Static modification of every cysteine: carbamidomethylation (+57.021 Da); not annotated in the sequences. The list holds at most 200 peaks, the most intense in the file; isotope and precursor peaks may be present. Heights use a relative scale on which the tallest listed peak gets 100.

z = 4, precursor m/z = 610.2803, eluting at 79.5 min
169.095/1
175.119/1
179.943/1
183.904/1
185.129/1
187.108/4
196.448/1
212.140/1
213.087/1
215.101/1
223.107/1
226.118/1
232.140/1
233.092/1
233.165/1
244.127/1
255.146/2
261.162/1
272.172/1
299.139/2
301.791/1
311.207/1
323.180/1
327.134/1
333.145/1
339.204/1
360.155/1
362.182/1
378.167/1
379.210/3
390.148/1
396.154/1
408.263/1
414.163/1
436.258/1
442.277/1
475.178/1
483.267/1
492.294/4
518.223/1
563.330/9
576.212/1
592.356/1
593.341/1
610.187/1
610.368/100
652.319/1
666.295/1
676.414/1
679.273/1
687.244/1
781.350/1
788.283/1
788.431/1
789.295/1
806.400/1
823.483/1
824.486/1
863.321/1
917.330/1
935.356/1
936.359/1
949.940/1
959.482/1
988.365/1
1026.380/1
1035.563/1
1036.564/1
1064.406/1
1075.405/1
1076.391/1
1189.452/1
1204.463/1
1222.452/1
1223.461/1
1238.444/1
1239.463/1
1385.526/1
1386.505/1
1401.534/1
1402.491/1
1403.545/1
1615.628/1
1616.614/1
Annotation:
| m/z | ion |
|---|---|
| 563.330 | y5 |
| 187.108 | a2 |
| 492.294 | y4 |
| 379.210 | y3 |
| 299.139 | YY-CO internal |
| 1035.563 | y9 |
| 215.101 | b2 |
| 676.414 | y6 |
| 378.167 | b3 |
| 1403.545 | b12 |
| 175.119 | y1 |
| 213.087 | DP internal |
| 362.182 | y3-NH3 |
| 233.165 | FI-CO internal |
| 232.140 | y2 |
| 327.134 | YY internal |
| 185.129 | IA internal |
| 823.483 | y7 |
| 360.155 | b3-H2O |
| 1385.526 | b12-H2O |
| 1615.628 | b14 |
| 1386.505 | b12-NH3 |
| 1036.564 | y9 M+1 |
| 824.486 | y7 M+1 |
| 244.127 | DK internal |
| 261.162 | FI internal |
Hits:
  DVYYSAEGCDKDPDFIAIFGR | very strong, 99%
Mods: only the fixed ones
Formula: C109H156N26O36S
Theoretical neutral mass: 2437.0896 Da
Precursor mass error: +1.0 ppm
Explained intensity: 23%
Bond coverage: 10 of 20
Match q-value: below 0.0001
Source protein: Uncharacterized protein (SMACR_05495, A0A8S8ZTU5)

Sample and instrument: The sample derives from Sordaria macrospora. Conditions of this sample: strain: R19027 (wild type); genotype: wild type; genome: PRJNA391581; material: mycelium; time: 7 days; medium: BMM liquid medium; method: trypsin digestion, pH 8. Protease: trypsin.